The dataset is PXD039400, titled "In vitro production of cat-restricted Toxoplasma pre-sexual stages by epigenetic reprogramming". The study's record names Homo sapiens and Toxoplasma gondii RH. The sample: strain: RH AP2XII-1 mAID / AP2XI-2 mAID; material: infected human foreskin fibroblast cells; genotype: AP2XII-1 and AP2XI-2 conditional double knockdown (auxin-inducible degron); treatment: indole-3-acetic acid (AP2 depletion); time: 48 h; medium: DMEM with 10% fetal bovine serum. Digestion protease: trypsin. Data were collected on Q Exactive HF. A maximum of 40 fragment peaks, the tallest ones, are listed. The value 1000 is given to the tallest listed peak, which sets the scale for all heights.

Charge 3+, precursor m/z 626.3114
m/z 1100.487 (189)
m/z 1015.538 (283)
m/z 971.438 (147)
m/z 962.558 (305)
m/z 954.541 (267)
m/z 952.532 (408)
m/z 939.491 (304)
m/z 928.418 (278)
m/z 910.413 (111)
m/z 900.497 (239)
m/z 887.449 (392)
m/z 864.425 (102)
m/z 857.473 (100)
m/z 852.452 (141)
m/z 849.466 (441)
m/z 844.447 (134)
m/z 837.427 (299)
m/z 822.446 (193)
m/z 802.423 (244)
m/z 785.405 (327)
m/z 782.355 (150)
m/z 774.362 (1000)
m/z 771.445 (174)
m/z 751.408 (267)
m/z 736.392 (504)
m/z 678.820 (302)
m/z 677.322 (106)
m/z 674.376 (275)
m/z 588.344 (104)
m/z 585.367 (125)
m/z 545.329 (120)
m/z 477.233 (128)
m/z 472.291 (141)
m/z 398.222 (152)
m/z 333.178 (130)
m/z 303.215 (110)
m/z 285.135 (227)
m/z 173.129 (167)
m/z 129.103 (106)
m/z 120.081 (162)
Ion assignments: 120.081 = imm. F; 129.103 = y1-H2O; 333.178 = y3; 545.329 = y5; 674.376 = y6; 785.405 = y7-NH3; 802.423 = y7; 864.425 = b8-CH4SO; 910.413 = b8-H2O; 928.418 = b8
Putative peptide: FGM[+15.9949]KPYTSFQELVGEK
Probability correct: 90%
PTMs: oxidation on M3; Elemental formula: C86H129N19O26S; Calculated mass: 1875.9077 Da; Precursor error: +2.5 ppm; Cleavages seen: 5 of 15; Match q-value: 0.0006; Protein: Prostaglandin G/H synthase 1 (PTGS1, P23219); Protein's organism: Homo sapiens; Precursor neutral mass: 1875.912 Da; Order taken from the database: F1-S8, L12-V13, G14-K16